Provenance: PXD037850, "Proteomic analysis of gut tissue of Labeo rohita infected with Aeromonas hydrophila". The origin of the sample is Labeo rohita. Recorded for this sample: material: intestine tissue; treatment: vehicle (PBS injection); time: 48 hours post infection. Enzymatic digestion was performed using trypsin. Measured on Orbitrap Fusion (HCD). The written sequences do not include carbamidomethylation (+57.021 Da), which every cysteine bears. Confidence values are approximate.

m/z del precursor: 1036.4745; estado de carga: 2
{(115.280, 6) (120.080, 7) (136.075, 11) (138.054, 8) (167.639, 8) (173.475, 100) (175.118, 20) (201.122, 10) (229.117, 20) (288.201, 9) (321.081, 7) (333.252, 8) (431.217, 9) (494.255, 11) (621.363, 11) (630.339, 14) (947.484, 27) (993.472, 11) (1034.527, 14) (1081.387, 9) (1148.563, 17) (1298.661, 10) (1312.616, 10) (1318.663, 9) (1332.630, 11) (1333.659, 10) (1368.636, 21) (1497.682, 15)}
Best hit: VEVSCEGYNSPNDAYVLR
ID confidence: 0.99
Modifications: only the fixed ones; Monoisotopic mass: 2070.9317 Da; Explained intensity: 41%; Cleavages seen: 9 of 17; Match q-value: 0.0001; Observed mass: 2070.934 Da
Ion assignments:
{(115.280, 6)(?) (120.080, 7)(?) (136.075, 11)(immonium Y) (138.054, 8)(?) (167.639, 8)(?) (173.475, 100)(?) (175.118, 20)(y(1)) (201.122, 10)(a(2)) (229.117, 20)(b(2)) (288.201, 9)(y(2)) (321.081, 7)(?) (333.252, 8)(?) (431.217, 9)(?) (494.255, 11)(?) (621.363, 11)(y(5)) (630.339, 14)(?) (947.484, 27)(y(8)) (993.472, 11)(?) (1034.527, 14)(y(9)) (1081.387, 9)(?) (1148.563, 17)(y(10)) (1298.661, 10)(?) (1312.616, 10)(?) (1318.663, 9)(?) (1332.630, 11)(?) (1333.659, 10)(?) (1368.636, 21)(y(12)) (1497.682, 15)(y(13))}